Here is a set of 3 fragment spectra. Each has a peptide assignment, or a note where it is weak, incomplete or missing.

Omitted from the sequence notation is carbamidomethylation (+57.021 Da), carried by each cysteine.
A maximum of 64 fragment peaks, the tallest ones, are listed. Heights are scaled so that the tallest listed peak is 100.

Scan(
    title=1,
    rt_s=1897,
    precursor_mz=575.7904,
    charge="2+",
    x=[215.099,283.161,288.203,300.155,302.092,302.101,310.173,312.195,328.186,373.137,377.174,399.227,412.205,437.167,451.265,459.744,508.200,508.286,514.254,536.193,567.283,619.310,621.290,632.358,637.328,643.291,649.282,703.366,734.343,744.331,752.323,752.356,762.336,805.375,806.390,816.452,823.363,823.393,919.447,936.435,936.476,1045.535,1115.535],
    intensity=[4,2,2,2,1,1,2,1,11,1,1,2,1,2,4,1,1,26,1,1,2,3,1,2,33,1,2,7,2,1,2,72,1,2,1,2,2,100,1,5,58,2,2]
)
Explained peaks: 288.20 y2 +IR; 451.27 y3 +Y; 508.29 y4 +G; 637.33 y5 +E; 752.36 y6 +D; 823.39 y7 +A; 936.48 y8 +L; 215.10 b2 +DV; 328.19 b3 +L; 399.23 b4 +A; 514.25 b5 +D; 643.29 b6 +E; 734.34 y6-H2O; 805.38 y7-H2O; 919.45 y8-NH3; 310.17 b3-H2O; 300.16 internal LAD; 373.14 internal ADEG
Peptide candidates: {"DVLADEGYIR": 0.99}

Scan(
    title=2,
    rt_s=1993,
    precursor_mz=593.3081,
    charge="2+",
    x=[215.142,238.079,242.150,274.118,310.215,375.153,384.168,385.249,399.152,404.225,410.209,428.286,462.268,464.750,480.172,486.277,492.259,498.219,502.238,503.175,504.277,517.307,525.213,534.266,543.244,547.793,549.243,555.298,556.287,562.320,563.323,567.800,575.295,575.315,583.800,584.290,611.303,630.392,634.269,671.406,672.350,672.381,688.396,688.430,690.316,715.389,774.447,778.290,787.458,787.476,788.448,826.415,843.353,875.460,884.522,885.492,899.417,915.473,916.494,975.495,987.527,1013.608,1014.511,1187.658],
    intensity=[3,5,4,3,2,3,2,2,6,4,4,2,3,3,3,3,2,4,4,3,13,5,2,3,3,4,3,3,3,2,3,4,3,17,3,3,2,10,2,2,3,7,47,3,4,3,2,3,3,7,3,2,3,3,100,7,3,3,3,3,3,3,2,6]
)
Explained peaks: 504.28 y4; 575.32 y5 +A; 688.40 y6 +I; 787.48 y7 +V; 884.52 y8 +P; 399.15 b4; 498.22 b5 +V; 611.30 b6 +I; 310.22 internal PVI
Peptide candidates: {"DGEPVIAEISR": 0.99}

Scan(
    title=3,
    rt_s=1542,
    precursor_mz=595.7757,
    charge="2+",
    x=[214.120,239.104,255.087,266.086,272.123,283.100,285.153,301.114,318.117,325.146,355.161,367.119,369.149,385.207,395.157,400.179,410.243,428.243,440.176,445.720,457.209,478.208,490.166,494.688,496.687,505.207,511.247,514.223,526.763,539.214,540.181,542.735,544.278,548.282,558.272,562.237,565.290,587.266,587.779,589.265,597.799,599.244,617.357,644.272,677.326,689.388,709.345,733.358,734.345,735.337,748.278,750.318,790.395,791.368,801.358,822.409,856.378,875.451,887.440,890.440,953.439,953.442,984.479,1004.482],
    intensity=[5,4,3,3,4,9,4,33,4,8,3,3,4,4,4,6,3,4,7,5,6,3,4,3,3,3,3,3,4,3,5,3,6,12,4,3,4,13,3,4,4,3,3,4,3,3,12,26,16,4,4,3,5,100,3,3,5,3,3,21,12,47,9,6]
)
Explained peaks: no assignments
Peptide candidates: no reliable match

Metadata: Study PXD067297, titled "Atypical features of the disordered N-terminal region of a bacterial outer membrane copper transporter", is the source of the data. The origin of the sample is Caulobacter vibrioides NA1000. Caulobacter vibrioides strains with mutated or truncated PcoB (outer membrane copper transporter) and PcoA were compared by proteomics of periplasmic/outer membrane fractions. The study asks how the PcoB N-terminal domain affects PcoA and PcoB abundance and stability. Proteins were proteolysed with trypsin. Instrument | timsTOF Pro.